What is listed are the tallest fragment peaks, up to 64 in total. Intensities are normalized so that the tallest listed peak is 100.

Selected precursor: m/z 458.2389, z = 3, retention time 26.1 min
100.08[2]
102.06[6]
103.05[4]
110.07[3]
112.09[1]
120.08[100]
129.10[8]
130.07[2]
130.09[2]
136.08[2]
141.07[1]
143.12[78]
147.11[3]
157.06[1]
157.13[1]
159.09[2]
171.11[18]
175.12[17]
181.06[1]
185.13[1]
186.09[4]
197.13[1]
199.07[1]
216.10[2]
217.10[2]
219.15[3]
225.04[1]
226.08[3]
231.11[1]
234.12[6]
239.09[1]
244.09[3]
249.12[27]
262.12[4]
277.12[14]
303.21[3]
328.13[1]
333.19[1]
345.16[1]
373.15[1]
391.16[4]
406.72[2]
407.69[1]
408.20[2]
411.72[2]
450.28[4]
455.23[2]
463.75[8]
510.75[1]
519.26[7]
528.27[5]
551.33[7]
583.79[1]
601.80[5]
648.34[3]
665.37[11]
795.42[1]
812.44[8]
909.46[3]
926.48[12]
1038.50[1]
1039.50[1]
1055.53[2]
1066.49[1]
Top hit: AVFENFNTFKR
Probability: 99%
Chemical formula: C64H93N17O17 | Calculated mass: 1371.6935 Da | Precursor mass error: +1.0 ppm | Cleavages seen: 9 of 10 | Protein: Exported protein (VSAL_I0356, B6EL36) | Protein positions: 277-287 | Organism: Aliivibrio salmonicida
Annotated peaks: 175.12 = y1; 303.21 = y2; 450.28 = y3; 551.33 = y4; 665.37 = y5; 333.19 = y5^2; 812.44 = y6; 406.72 = y6^2; 926.48 = y7; 463.75 = y7^2; 1055.53 = y8; 528.27 = y8^2; 601.80 = y9^2; 171.11 = b2; 648.34 = y5-NH3; 795.42 = y6-NH3; 909.46 = y7-NH3; 455.23 = y7-NH3^2; 1038.50 = y8-NH3; 519.26 = y8-H2O^2; 143.12 = a2; 216.10 = NT internal; 226.08 = EN-H2O internal; 231.11 = TF-H2O internal; 234.12 = NF-CO internal; 244.09 = EN internal; 249.12 = TF internal; 262.12 = NF internal; 277.12 = FE internal; 373.15 = FEN-H2O internal; 391.16 = FEN internal; 102.06 = immonium E; 112.09 = immonium R-NH3; 120.08 = immonium F; 1039.50 = y8-NH3 isotope

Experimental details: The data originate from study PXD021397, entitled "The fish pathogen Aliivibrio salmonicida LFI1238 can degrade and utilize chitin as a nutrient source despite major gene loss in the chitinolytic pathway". Derived from Aliivibrio salmonicida LFI1238. The digesting enzyme was trypsin. Instrument and fragmentation method: Q Exactive, HCD.